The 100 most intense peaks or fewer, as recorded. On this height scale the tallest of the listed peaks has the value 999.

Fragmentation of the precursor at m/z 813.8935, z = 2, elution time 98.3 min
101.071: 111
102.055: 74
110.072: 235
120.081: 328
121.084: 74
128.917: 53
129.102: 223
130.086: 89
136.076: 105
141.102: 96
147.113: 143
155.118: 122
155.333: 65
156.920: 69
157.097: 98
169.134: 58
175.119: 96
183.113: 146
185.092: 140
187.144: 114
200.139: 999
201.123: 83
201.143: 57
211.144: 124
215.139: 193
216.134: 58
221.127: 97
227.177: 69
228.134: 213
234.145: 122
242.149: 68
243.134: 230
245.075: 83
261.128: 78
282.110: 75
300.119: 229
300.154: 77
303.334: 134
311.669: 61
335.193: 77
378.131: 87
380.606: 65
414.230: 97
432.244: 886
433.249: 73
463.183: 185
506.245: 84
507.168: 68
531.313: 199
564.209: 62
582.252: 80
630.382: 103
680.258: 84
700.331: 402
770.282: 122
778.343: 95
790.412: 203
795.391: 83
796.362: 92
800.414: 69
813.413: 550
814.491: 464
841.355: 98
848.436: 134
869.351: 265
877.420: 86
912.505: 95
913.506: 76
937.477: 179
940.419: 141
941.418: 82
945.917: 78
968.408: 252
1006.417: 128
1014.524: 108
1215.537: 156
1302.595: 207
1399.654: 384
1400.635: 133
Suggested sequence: NIPSDYFC[+57.0215]VVPTSK - 99%
PTMs: carbamidomethylation on C8 | Chemical formula: C73H111N17O23S | Mass error: -2.1 ppm | Intensity explained: 51% | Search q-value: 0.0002
Assignments: a2 200.139, y4 432.244, y12++ 700.331, y12 1399.654, immonium F 120.081, int(PSD) 300.119, y1-H2O 129.102, b2 228.134, y11 1302.595, y7 790.412, y5 531.313, int(PSDY) 463.183, y8 937.477, y1 147.113, int(PS) 185.092, int(IP) 211.144, int(PSDYFC[+57.0215]) 770.282, y2 234.145, immonium Y 136.076, y6 630.382, int(PS-CO) 157.097, y4-H2O 414.230, y1-NH3 130.086, int(FC[+57.0215]VV) 506.245, y3 335.193, int(PSD-H2O) 282.110, immonium F isotope 121.084, y4 isotope 433.249, y2-H2O 216.134, a2 isotope 201.143

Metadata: Protease: trypsin. Peptides were fragmented with HCD.